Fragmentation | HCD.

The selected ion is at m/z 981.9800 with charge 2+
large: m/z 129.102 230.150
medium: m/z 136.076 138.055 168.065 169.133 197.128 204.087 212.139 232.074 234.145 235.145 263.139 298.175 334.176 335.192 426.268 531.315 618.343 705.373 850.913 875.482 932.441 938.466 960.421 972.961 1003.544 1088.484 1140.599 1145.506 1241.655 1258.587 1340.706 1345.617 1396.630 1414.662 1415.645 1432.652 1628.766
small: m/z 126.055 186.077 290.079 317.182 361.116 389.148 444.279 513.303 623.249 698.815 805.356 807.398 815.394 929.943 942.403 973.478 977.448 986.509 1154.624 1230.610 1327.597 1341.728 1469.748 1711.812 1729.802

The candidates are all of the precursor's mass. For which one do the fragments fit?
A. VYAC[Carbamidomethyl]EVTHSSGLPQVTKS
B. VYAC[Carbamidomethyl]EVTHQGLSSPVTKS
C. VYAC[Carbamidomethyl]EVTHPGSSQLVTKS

B: VYAC[Carbamidomethyl]EVTHQGLSSPVTKS.

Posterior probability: 0.99
Annotated peaks: 136.076 -> imm Y; 169.133 -> PV-CO internal; 197.128 -> PV internal; 212.139 -> TK-H2O internal; 230.150 -> TK internal; 232.074 -> AC[Carbamidomethyl] internal; 234.145 -> y2; 235.145 -> a2; 263.139 -> b2; 290.079 -> C[Carbamidomethyl]E internal; 298.175 -> PVT internal; 317.182 -> y3-H2O; 334.176 -> b3; 335.192 -> y3; 361.116 -> AC[Carbamidomethyl]E internal; 389.148 -> C[Carbamidomethyl]EV internal; 426.268 -> PVTK internal; 513.303 -> y5-H2O; 531.315 -> y5; 618.343 -> y6; 623.249 -> b5; 705.373 -> y7; 805.356 -> b7-H2O; 815.394 -> y15^2+; 850.913 -> y16^2+; 875.482 -> y9; 932.441 -> y17^2+; 942.403 -> b8-H2O; 960.421 -> b8; 972.961 -> p-H2O^2+; 973.478 -> p-NH3^2+; 986.509 -> y10-NH3; 1003.544 -> y10; 1088.484 -> b9; 1140.599 -> y11; 1145.506 -> b10; 1241.655 -> y12; 1258.587 -> b11; 1327.597 -> b12-H2O; 1340.706 -> y13; 1345.617 -> b12; 1414.662 -> b13-H2O; 1415.645 -> b13-NH3; 1432.652 -> b13; 1469.748 -> y14; 1628.766 -> b15; 1711.812 -> b16-H2O; 1729.802 -> b16